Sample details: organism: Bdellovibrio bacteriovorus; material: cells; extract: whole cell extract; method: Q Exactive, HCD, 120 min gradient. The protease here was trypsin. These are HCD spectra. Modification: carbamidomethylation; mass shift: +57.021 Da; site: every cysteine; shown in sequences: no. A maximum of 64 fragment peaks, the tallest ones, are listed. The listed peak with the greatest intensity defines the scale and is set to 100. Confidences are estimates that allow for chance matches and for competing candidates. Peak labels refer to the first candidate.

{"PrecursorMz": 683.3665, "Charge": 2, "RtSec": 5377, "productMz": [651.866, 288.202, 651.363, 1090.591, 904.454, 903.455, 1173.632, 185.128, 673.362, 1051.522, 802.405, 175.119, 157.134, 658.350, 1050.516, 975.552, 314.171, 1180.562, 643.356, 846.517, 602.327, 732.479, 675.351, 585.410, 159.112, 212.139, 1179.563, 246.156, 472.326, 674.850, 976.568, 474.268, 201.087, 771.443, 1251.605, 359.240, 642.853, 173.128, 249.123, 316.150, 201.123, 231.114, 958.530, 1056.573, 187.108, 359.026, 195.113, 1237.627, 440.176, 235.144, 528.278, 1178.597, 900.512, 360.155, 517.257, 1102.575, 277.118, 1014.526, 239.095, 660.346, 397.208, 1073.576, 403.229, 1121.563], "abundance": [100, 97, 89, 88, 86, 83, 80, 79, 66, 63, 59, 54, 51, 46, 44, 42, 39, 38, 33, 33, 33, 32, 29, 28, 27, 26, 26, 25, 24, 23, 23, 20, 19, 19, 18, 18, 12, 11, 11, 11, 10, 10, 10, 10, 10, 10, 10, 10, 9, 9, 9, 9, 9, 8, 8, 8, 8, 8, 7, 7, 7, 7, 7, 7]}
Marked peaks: y1 (175.119), y2 (246.156), y3 (359.240), y4 (472.326), y5 (585.410), y6 (732.479), y7 (846.517), y9 (1090.591), y10 (1237.627), y8-NH3 (958.530), y9-NH3 (1073.576), y10-CH4SO (1173.632), b2-CH4SO (212.139), b9-CH4SO (1056.573), p-CH4SO(2+) (651.363), p-NH3(2+) (674.850), p-CH4SO(2+) 13C (651.866), p-NH3(2+) 13C (675.351)
ID: KM[+15.9949]DENFLLIAR (prob. 99%)
Modified residues: oxidation on M2
Monoisotopic mass: 1364.7122 Da
Precursor mass error: +4.6 ppm
Explained intensity: 36%
Backbone bonds with an ion: 9 of 10
Observed mass: 1364.718 Da
Order not fixed by the main ion series: D3-E4